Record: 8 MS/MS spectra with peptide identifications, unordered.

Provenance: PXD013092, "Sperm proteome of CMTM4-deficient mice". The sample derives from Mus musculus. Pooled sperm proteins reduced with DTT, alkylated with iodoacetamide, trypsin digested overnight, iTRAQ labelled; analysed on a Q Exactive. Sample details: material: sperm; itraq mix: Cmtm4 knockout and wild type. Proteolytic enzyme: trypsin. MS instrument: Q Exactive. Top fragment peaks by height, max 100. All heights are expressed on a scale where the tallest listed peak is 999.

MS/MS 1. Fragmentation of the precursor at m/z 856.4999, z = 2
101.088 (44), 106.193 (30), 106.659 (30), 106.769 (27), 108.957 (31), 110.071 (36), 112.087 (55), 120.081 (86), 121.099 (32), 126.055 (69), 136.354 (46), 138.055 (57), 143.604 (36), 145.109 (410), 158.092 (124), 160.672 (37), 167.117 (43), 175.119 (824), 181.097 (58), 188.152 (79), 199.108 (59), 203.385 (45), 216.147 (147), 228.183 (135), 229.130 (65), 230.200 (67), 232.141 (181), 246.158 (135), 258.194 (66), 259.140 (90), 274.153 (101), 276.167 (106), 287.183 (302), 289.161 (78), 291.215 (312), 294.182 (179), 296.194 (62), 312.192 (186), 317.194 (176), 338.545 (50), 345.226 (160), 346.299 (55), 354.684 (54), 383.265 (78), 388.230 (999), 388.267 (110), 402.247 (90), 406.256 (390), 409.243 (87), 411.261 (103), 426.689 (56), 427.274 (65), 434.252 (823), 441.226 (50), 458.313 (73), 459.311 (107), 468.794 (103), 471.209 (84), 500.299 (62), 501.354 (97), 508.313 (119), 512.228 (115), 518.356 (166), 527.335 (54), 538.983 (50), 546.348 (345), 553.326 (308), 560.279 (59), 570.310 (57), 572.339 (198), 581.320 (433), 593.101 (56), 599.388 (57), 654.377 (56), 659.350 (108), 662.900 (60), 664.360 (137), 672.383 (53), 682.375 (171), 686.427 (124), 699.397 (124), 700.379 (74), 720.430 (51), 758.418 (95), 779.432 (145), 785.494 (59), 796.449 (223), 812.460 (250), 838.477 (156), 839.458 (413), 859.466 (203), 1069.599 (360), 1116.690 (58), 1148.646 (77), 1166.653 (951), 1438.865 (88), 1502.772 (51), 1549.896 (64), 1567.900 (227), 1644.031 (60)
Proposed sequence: [iTRAQ4plex]-EK[iTRAQ4plex]PPITVVGDVGGR - 99%
Annotation:
m/z 112.087: imm R-NH3
m/z 145.109: cleaved tag
m/z 158.092: y1-NH3
m/z 175.119: y1
m/z 232.141: y2
m/z 246.158: a1
m/z 274.153: b1
m/z 289.161: y3
m/z 294.182: int. PIT-H2O
m/z 312.192: int. PIT
m/z 388.230: y4
m/z 409.243: int. PPIT
m/z 411.261: int. PITV
m/z 508.313: int. PPITV
m/z 518.356: a2
m/z 527.335: b7^2
m/z 546.348: b2
m/z 560.279: y6
m/z 654.377: b10-NH3^2
m/z 659.350: y7
m/z 662.900: b10^2
m/z 758.418: y8
m/z 859.466: y9
m/z 1069.599: y11
m/z 1148.646: y12-H2O
m/z 1166.653: y12
m/z 1438.865: y13

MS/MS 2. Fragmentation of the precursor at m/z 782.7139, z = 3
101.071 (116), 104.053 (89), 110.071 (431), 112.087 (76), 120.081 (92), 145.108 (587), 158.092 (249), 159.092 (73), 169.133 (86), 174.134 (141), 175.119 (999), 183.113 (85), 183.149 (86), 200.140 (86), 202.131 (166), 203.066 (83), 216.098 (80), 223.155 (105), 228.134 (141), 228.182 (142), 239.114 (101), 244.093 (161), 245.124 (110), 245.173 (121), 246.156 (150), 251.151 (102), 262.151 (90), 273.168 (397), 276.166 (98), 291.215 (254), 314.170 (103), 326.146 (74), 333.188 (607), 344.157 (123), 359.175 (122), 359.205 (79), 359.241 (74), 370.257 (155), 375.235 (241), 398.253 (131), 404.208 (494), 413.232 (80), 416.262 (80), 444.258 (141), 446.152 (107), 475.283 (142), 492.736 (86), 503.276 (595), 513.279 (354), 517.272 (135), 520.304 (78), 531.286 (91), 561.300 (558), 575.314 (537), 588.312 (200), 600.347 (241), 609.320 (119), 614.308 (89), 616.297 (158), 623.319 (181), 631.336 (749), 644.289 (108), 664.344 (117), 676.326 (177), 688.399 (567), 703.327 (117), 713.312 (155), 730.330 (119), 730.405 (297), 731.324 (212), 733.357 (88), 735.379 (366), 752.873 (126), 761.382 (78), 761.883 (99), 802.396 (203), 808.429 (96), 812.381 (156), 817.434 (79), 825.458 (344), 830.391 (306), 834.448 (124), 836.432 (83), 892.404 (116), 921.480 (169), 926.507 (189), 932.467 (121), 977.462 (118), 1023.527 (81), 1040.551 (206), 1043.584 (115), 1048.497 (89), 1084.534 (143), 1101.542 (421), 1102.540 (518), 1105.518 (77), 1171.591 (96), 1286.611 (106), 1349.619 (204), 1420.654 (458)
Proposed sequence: [iTRAQ4plex]-QMVQVSDQDMNTHLAEISR - 99%
Annotation:
m/z 101.071: imm Q
m/z 104.053: imm M
m/z 110.071: imm H
m/z 112.087: imm R-NH3
m/z 145.108: cleaved tag
m/z 158.092: y1-NH3
m/z 175.119: y1
m/z 200.140: int. VQ-CO
m/z 203.066: int. SD
m/z 216.098: int. NT
m/z 223.155: int. HL-CO
m/z 228.134: int. VQ
m/z 239.114: int. TH
m/z 244.093: int. DQ
m/z 245.124: y2-NH3
m/z 245.173: a1
m/z 251.151: int. HL
m/z 262.151: y2
m/z 273.168: b1
m/z 314.170: int. LAE
m/z 359.175: int. MVQ
m/z 375.235: y3
m/z 404.208: b2
m/z 413.232: y7^2
m/z 446.152: int. SDQD
m/z 475.283: a3
m/z 503.276: b3
m/z 575.314: y5
m/z 614.308: b4-NH3
m/z 631.336: b4
m/z 688.399: y6
m/z 730.405: b5
m/z 808.429: y7-NH3
m/z 817.434: b6
m/z 825.458: y7
m/z 926.507: y8
m/z 932.467: b7
m/z 1023.527: y9-NH3
m/z 1040.551: y9
m/z 1171.591: y10
m/z 1286.611: y11

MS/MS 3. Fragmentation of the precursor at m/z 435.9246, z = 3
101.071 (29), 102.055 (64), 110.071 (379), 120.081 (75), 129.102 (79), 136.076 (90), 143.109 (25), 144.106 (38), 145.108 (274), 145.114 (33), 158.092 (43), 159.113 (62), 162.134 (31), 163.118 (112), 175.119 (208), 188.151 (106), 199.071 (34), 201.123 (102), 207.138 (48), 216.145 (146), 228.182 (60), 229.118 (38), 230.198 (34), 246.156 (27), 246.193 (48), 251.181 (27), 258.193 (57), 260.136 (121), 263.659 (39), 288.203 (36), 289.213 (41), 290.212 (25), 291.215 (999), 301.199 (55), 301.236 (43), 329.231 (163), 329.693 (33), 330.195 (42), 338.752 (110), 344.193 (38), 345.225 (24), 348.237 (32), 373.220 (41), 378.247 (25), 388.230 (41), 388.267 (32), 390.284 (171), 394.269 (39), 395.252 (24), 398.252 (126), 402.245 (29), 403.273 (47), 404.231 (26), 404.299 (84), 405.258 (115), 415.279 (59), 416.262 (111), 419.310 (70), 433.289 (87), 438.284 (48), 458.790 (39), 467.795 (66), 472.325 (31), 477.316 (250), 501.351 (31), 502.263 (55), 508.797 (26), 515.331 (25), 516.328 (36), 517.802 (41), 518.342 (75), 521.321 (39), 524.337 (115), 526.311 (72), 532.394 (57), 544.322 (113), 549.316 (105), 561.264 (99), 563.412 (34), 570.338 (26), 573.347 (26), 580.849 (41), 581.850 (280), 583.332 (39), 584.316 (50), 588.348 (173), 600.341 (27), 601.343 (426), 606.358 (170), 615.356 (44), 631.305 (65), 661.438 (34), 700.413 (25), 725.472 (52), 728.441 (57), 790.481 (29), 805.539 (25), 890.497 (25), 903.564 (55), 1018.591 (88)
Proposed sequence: [iTRAQ4plex]-AISQGVESVK[iTRAQ4plex] - 99%
Annotation:
m/z 101.071: imm Q
m/z 102.055: imm E
m/z 145.108: cleaved tag
m/z 188.151: a1
m/z 216.145: b1
m/z 291.215: y1
m/z 301.236: a2
m/z 329.231: b2
m/z 388.267: a3
m/z 390.284: y2
m/z 398.252: b3-H2O
m/z 416.262: b3
m/z 477.316: y3
m/z 516.328: a4
m/z 526.311: b4-H2O
m/z 544.322: b4
m/z 573.347: a5
m/z 583.332: b5-H2O
m/z 584.316: b5-NH3
m/z 588.348: y4-H2O
m/z 601.343: b5
m/z 606.358: y4
m/z 700.413: b6

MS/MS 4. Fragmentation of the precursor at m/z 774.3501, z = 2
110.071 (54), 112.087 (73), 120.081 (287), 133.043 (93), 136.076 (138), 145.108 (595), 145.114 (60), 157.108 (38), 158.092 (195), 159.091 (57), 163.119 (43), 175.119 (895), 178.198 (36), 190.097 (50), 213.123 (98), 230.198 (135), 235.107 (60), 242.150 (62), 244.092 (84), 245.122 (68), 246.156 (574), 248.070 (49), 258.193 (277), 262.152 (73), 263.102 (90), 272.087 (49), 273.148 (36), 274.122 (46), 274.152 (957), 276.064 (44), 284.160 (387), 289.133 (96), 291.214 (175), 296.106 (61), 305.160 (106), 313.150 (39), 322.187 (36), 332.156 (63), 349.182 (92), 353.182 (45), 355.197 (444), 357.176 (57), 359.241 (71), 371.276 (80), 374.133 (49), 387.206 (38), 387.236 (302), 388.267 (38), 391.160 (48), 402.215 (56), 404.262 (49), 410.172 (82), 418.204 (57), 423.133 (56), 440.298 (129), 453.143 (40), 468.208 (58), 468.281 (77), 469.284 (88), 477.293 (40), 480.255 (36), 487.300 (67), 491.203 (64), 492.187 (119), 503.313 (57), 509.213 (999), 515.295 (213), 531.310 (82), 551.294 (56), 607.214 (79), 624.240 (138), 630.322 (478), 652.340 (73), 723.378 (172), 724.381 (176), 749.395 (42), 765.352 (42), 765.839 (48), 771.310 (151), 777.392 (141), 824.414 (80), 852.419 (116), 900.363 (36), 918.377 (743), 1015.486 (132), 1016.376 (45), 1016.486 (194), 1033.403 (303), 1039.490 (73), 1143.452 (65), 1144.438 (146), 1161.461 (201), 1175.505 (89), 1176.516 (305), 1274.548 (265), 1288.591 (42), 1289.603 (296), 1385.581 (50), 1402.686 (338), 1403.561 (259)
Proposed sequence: [iTRAQ4plex]-EIQDFFDC[Carbamidomethyl]SSR - 99%
Annotation:
m/z 112.087: imm R-NH3
m/z 120.081: imm F
m/z 133.043: imm C(cam)
m/z 145.108: cleaved tag
m/z 157.108: y1-H2O
m/z 158.092: y1-NH3
m/z 175.119: y1
m/z 235.107: int. DF-CO
m/z 242.150: int. IQ
m/z 244.092: int. QD
m/z 245.122: y2-NH3
m/z 246.156: a1
m/z 248.070: int. C[Carbamidomethyl]S
m/z 262.152: y2
m/z 263.102: int. DF
m/z 274.152: b1
m/z 276.064: int. DC[Carbamidomethyl]
m/z 332.156: y3-NH3
m/z 349.182: y3
m/z 357.176: int. IQD
m/z 359.241: a2
m/z 387.236: b2
m/z 391.160: int. QDF
m/z 410.172: int. DFF
m/z 423.133: int. FDC[Carbamidomethyl]
m/z 487.300: a3
m/z 491.203: y4-H2O
m/z 492.187: y4-NH3
m/z 509.213: y4
m/z 515.295: b3
m/z 607.214: y5-NH3
m/z 624.240: y5
m/z 630.322: b4
m/z 749.395: a5
m/z 765.352: parent-H2O^2
m/z 765.839: parent-NH3^2
m/z 771.310: y6
m/z 777.392: b5
m/z 900.363: y7-H2O
m/z 918.377: y7
m/z 1016.376: y8-NH3
m/z 1033.403: y8
m/z 1039.490: b7
m/z 1143.452: y9-H2O
m/z 1144.438: y9-NH3
m/z 1161.461: y9
m/z 1274.548: y10

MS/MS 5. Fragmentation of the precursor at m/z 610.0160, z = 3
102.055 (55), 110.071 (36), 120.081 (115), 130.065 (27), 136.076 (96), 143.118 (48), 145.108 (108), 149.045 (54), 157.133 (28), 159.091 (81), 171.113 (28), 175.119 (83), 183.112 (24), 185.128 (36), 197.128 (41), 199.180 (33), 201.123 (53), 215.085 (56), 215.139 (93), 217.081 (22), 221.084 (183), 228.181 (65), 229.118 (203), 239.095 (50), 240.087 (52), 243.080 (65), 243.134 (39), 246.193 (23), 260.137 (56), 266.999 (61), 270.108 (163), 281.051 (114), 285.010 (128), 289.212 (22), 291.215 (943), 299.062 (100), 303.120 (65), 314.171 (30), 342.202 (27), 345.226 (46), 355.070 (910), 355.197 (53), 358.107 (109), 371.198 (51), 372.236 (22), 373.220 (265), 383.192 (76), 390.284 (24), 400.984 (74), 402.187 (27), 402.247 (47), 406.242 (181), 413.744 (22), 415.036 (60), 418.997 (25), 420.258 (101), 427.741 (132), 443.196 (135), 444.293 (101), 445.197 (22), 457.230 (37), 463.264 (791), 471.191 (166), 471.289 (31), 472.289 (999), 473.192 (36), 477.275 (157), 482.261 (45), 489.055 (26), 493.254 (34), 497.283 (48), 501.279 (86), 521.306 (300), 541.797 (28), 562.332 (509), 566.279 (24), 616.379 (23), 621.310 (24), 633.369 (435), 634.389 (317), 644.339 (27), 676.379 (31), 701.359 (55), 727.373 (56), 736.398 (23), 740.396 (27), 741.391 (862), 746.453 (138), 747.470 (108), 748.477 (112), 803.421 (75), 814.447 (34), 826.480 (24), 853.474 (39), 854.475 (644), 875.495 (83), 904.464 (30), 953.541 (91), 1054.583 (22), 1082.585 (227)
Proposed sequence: [iTRAQ4plex]-DIVPGDIVEIAVGDK[iTRAQ4plex] - 99%
Annotation:
m/z 102.055: imm E
m/z 143.118: int. AV-CO
m/z 145.108: cleaved tag
m/z 157.133: int. IA-CO
m/z 171.113: int. AV
m/z 185.128: int. IA
m/z 197.128: int. VP
m/z 201.123: int. DI-CO
m/z 215.139: int. EI-CO
m/z 229.118: int. DI
m/z 243.134: int. EI
m/z 260.137: b1
m/z 270.108: int. PGD
m/z 291.215: y1
m/z 314.171: int. EIA
m/z 342.202: int. IVE
m/z 345.226: a2
m/z 373.220: b2
m/z 383.192: int. PGDI
m/z 406.242: y2
m/z 444.293: a3
m/z 457.230: int. DIVE
m/z 463.264: y3
m/z 472.289: b3
m/z 482.261: int. PGDIV
m/z 562.332: y4
m/z 633.369: y5
m/z 741.391: b6
m/z 746.453: y6
m/z 826.480: a7
m/z 854.475: b7
m/z 875.495: y7
m/z 953.541: b8
m/z 1082.585: b9

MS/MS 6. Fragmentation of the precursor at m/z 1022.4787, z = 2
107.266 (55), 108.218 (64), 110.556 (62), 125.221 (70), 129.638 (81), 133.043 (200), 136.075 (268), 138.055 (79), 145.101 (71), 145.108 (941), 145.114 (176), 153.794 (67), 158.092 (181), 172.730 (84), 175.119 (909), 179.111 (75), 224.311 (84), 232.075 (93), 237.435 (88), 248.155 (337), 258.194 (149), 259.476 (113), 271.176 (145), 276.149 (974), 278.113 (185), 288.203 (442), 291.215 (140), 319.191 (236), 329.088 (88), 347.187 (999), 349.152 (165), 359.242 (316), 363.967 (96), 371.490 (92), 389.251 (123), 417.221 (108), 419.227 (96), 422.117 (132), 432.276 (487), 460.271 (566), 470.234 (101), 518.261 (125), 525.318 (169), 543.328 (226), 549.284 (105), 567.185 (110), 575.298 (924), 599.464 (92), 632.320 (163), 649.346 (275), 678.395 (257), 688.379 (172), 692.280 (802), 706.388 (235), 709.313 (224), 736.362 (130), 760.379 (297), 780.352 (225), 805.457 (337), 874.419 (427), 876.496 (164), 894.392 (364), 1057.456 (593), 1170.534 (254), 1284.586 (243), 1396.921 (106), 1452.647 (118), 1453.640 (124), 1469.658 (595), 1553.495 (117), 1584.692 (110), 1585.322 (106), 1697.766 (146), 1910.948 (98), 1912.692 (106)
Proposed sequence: [iTRAQ4plex]-MALDGQNIYNAC[Carbamidomethyl]C[Carbamidomethyl]TLR - 99%
Annotation:
m/z 133.043: imm C(cam)
m/z 136.075: imm Y
m/z 145.108: cleaved tag
m/z 158.092: y1-NH3
m/z 175.119: y1
m/z 232.075: int. AC[Carbamidomethyl]
m/z 248.155: a1
m/z 271.176: y2-NH3
m/z 276.149: b1
m/z 278.113: int. YN
m/z 288.203: y2
m/z 319.191: a2
m/z 347.187: b2
m/z 349.152: int. YNA
m/z 389.251: y3
m/z 422.117: int. C[Carbamidomethyl]C[Carbamidomethyl]T
m/z 432.276: a3
m/z 460.271: b3
m/z 549.284: y4
m/z 575.298: b4
m/z 632.320: b5
m/z 692.280: y5-NH3
m/z 709.313: y5
m/z 760.379: b6
m/z 780.352: y6
m/z 874.419: b7
m/z 894.392: y7
m/z 1057.456: y8
m/z 1170.534: y9
m/z 1284.586: y10
m/z 1452.647: y12-NH3
m/z 1453.640: y12-NH3 M+1
m/z 1469.658: y12
m/z 1584.692: y13
m/z 1697.766: y14

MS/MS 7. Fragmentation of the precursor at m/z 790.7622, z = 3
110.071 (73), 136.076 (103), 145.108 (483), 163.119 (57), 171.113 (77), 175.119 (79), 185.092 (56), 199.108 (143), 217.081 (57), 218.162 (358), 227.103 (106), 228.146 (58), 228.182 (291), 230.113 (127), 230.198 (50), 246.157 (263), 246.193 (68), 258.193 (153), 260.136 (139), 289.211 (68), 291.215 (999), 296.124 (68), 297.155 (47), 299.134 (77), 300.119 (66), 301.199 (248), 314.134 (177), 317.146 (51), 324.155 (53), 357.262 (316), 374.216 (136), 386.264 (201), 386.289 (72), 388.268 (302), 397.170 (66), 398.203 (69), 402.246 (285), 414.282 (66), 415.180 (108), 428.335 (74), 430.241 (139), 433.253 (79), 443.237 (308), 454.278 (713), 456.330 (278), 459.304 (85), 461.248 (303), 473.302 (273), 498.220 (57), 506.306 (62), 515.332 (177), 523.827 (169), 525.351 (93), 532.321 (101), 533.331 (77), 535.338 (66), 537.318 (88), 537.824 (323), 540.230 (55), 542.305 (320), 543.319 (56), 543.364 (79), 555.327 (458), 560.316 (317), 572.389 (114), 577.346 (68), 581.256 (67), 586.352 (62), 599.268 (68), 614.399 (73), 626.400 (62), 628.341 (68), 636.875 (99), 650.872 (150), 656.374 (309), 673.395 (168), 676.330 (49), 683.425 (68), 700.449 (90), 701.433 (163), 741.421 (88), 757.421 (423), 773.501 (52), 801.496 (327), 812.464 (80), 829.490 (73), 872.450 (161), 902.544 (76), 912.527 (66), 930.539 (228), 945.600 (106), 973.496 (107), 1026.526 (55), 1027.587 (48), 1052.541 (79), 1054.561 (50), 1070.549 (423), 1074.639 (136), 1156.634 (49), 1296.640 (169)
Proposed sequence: [iTRAQ4plex]-TQSVLK[iTRAQ4plex]EPEPTDTTTYK[iTRAQ4plex] - 99%
Annotation:
m/z 136.076: imm Y
m/z 145.108: cleaved tag
m/z 171.113: int. PT-CO
m/z 199.108: int. PT
m/z 217.081: int. TD
m/z 218.162: a1
m/z 227.103: int. EP
m/z 246.157: b1
m/z 291.215: y1
m/z 296.124: int. PTD-H2O
m/z 314.134: int. PTD
m/z 324.155: int. PEP
m/z 374.216: b2
m/z 386.289: int. LK[iTRAQ4plex]
m/z 402.246: int. K[iTRAQ4plex]E
m/z 415.180: int. PTDT
m/z 433.253: a3
m/z 443.237: b3-H2O
m/z 454.278: y2
m/z 461.248: b3
m/z 473.302: b6^2
m/z 515.332: int. LK[iTRAQ4plex]E
m/z 532.321: a4
m/z 537.318: y3-H2O
m/z 537.824: b7^2
m/z 540.230: int. PEPTD
m/z 542.305: b4-H2O
m/z 555.327: y3
m/z 560.316: b4
m/z 572.389: int. SVLK[iTRAQ4plex]
m/z 577.346: b8-H2O^2
m/z 586.352: b8^2
m/z 614.399: int. VLK[iTRAQ4plex]E
m/z 628.341: int. K[iTRAQ4plex]EPE
m/z 650.872: b9^2
m/z 656.374: y4
m/z 673.395: b5
m/z 757.421: y5
m/z 872.450: y6
m/z 945.600: b6
m/z 973.496: y7
m/z 1052.541: y8-H2O
m/z 1054.561: y16-NH3^2
m/z 1070.549: y8
m/z 1074.639: b7
m/z 1296.640: y10

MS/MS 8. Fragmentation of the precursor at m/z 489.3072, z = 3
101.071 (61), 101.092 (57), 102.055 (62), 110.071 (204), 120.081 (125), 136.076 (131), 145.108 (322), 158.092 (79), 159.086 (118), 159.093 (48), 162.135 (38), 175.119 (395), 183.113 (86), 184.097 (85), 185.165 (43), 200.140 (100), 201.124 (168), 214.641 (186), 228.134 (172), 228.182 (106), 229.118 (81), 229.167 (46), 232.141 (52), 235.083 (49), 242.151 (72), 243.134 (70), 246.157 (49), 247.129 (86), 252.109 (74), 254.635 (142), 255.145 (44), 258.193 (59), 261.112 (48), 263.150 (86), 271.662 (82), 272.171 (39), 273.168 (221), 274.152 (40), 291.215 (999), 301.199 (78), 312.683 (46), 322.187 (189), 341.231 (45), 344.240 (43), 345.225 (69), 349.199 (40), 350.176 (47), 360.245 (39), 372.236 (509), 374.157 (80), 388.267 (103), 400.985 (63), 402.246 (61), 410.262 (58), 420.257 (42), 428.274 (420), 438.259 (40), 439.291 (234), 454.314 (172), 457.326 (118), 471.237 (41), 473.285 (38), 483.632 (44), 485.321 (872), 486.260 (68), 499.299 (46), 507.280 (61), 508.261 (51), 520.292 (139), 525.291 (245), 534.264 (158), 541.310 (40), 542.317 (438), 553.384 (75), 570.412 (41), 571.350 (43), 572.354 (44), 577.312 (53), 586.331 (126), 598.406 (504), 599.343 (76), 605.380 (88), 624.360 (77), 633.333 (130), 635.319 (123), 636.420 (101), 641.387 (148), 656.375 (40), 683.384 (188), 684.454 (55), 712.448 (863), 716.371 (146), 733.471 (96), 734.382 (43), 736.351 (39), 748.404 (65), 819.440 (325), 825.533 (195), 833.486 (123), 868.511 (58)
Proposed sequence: [iTRAQ4plex]-QVIINLVNHK[iTRAQ4plex] - 99%
Annotation:
m/z 101.071: imm Q
m/z 110.071: imm H
m/z 145.108: cleaved tag
m/z 200.140: int. IN-CO
m/z 214.641: y2^2
m/z 228.134: int. IN
m/z 252.109: int. NH
m/z 263.150: y3-NH3^2
m/z 271.662: y3^2
m/z 273.168: b1
m/z 291.215: y1
m/z 312.683: y4-NH3^2
m/z 344.240: a2
m/z 372.236: b2
m/z 410.262: y2-H2O
m/z 428.274: y2
m/z 457.326: a3
m/z 483.632: parent-NH3^3
m/z 485.321: b3
m/z 525.291: y3-NH3
m/z 542.317: y3
m/z 570.412: a4
m/z 598.406: b4
m/z 624.360: y4-NH3
m/z 641.387: y4
m/z 684.454: a5
m/z 712.448: b5
m/z 825.533: b6
m/z 868.511: y6